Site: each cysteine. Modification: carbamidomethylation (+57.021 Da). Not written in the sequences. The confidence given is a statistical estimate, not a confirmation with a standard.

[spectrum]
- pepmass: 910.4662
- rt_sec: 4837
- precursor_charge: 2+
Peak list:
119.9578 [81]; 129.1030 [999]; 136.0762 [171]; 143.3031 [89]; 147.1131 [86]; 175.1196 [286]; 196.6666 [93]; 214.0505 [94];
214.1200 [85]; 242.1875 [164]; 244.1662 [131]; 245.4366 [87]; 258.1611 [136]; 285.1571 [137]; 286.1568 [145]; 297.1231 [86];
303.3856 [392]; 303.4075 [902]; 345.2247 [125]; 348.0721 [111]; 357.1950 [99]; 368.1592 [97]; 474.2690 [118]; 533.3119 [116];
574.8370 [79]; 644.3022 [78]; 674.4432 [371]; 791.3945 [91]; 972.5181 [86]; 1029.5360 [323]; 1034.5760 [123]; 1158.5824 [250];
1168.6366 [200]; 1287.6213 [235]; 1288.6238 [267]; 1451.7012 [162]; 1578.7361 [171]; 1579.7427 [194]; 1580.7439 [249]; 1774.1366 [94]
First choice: LKGAYEEGQEQLEAVR (prob. 99%)
Chemical formula: C78H126N22O28
Calculated monoisotopic mass: 1818.9112 Da
Precursor mass error: +3.7 ppm
Cleavages seen: 8 of 15
Neutral mass: 1818.918 Da
Labelled peaks:
imm. Y 136.0762
y1 175.1196
b2 242.1875
y3 345.2247
y4 474.2690
b5 533.3119
b7 791.3945
y8 972.5181
y9 1029.5360
y10 1158.5824
y11 1287.6213
y11 13C 1288.6238
y14 1578.7361
y14 13C 1579.7427
y14 13C2 1580.7439

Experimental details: Sample origin: Drosophila melanogaster. Protein cleavage by trypsin. These are HCD spectra.